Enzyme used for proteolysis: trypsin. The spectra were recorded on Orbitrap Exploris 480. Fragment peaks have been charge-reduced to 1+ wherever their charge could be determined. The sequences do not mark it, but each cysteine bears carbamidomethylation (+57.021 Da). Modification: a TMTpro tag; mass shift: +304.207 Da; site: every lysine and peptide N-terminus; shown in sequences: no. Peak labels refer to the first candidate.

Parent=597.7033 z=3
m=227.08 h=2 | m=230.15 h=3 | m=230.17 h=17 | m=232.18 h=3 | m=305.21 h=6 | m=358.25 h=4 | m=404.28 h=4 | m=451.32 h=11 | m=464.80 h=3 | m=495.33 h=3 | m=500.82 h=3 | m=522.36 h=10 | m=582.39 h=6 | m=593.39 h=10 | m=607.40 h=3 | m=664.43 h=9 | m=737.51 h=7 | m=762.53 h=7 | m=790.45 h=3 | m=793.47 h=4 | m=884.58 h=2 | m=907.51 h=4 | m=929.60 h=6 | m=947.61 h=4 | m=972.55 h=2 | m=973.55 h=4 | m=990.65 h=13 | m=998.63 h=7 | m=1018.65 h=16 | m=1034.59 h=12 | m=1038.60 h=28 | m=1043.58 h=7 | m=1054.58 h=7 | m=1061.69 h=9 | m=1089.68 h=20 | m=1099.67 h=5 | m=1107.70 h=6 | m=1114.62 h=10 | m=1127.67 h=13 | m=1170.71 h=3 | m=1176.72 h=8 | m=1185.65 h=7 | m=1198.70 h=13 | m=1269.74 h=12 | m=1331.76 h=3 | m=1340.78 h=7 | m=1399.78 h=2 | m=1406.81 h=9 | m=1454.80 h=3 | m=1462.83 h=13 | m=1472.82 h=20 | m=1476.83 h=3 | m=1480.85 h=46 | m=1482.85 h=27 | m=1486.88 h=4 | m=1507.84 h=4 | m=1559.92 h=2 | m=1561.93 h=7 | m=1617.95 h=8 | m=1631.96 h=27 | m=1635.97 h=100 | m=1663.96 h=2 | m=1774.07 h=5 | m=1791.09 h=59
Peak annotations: y1 451.32, y2 522.36, y3 593.39, y4 664.43, y5 793.47, y6 907.51, y7 1054.58, b1 737.51, b2 884.58, b3 998.63, b4 1127.67, b5 1198.70, b6 1269.74, b7 1340.78, a4 1099.67, a5 1170.71, prec 1791.09, whole tag 305.21
Peptide: KFNEAAAK
Probability: 99%
Other candidates: n/a
Modifications: only the fixed ones
Chemical formula: C63[13C]21H138N14[15N]6O21
Share of listed intensity explained: 28%
Bonds covered: 7 of 7
Observed mass: 1790.088 Da